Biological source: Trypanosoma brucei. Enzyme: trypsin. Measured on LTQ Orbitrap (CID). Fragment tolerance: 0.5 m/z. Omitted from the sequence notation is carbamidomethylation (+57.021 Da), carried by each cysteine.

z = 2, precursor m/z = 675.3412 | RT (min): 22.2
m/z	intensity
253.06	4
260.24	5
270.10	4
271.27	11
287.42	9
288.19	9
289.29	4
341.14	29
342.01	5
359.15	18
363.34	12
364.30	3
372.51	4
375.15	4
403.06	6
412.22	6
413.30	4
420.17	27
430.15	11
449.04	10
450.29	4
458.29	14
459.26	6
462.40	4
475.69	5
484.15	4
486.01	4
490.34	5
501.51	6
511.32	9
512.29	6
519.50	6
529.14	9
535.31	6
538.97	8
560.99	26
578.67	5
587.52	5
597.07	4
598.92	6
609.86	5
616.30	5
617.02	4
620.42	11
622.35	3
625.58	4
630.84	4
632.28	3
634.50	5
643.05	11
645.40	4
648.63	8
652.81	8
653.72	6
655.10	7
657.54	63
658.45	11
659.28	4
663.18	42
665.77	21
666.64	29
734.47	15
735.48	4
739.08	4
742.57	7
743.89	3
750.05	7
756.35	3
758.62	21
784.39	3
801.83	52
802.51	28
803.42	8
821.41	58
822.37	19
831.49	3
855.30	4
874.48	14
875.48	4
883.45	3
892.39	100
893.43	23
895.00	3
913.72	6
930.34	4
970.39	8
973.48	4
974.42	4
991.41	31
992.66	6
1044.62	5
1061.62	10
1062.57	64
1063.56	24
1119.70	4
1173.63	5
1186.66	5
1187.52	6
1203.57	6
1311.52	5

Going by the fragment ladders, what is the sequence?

Precursor m/z = 675.3412, charge = 2+, neutral mass = 1348.668 Da.

Here is the y series, read from the C-terminus and starting from water plus a proton (19.018):
y(n) 363.34: +344.32 = residues left unassigned
y(n) 420.17: +56.83 = G
y(n) 620.42: +200.25 = a gap (could be A + E, or L/I + S, or T + V, in either order)
y(n) 734.47: +114.05 = N
y(n) 821.41: +86.94 = S
y(n) 892.39: +70.98 = A
y(n) 991.41: +99.02 = V
y(n) 1062.57: +71.16 = A
From the last y ion to the intact peptide (MH+): 287.11 = a gap (could be M + R, or T + W, in either order)

b-ion series, N-terminus onward, starting at 1.007 (a proton):
b(n) 359.15: +358.14 = residues left unassigned
b(n) 458.29: +99.14 = V
b(n) 529.14: +70.85 = A
b(n) 616.30: +87.16 = S
b(n) 831.49: +215.19 = a gap (could be K/Q + S, or N + T, in either order)
b(n) 930.34: +98.85 = V
b(n) 1203.57: +273.23 = a gap (could be C(+57.02) + L/I, or S + W, in either order)
The gap from the last b ion to the whole peptide (MH+, less water) is 128.09, which corresponds to K/Q

Given the precursor mass, the b ion at 831.49 and the y ion at 620.42 break bonds that are 101.23 apart: T
Given the precursor mass, the b ion at 1203.57 and the y ion at 363.34 break bonds that are 216.23 apart: a gap (could be D + T, or E + S, in either order)

Putting the steps together: [287.11 Da]AVASNTVG[216.23 Da](K/Q). This is not a full sequence.

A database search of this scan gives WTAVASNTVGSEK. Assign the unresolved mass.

WT weighs 287.127, for the gap of 287.11.
SE weighs 216.075, for the gap of 216.23.
The peptide's calculated mass is 1348.662 Da.

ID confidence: 99%
Peaks accounted for: 892.39 y9 | 1062.57 y11 | 821.41 y8 | 991.41 y10 | 666.64 p-H2O^2+ | 341.14 b3-H2O | 420.17 y4 | 1063.56 y11 M+1 | 893.43 y9 M+1 | 822.37 y8 M+1 | 359.15 b3 | 734.47 y7 | 458.29 b4 | 874.48 y9-H2O | 363.34 y3 | 430.15 a4 | 620.42 y6 | 511.32 b5-H2O | 529.14 b5 | 970.39 b10-NH3 | 1203.57 b12 | 616.30 b6 | 260.24 a2 | 1044.62 y11-H2O | 735.48 y7 M+1 | 930.34 b9 | 973.48 y10-H2O | 270.10 b2-H2O | 364.30 y3 M+1 | 831.49 b8